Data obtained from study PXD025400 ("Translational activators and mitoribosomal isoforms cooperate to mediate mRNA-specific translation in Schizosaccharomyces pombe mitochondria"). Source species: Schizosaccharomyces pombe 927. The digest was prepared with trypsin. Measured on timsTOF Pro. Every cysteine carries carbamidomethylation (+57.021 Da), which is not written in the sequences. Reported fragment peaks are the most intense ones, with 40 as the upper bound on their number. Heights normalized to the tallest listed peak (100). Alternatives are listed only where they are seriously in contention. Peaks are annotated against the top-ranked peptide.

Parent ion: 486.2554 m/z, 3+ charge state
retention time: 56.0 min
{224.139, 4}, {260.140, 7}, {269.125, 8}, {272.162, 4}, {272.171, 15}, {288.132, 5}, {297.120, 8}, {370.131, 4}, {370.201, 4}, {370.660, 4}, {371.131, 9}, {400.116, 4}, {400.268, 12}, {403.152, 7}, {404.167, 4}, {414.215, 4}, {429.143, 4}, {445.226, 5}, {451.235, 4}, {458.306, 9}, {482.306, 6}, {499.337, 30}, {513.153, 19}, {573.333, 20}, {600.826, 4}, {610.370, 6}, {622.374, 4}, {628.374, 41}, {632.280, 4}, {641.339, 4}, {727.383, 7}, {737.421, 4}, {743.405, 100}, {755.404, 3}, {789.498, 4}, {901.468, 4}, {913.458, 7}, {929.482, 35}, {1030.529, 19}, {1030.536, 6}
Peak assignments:
260.140,TW-CO internal
272.162,GLT internal
272.171,y2
288.132,TW internal
297.120,b4-NH3
400.268,y3
482.306,y4-NH3
499.337,y4
600.826,y10++
610.370,y5-H2O
628.374,y5
743.405,y6
929.482,y7
1030.529,y8
Peptide matches:
- ANAGLTWDEVKPR - 0.99
Modifications: none
Chemical formula: C64H101N19O20
Mass error: -1.8 ppm
Intensity explained: 65%
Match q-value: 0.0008
Source protein: Cytochrome b-c1 complex subunit 9 (qcr9, O74433)
Taxon: Schizosaccharomyces pombe
Observed mass: 1455.744 Da
Order not shown by the fragments: A1-A3, G4-L5, P12-R13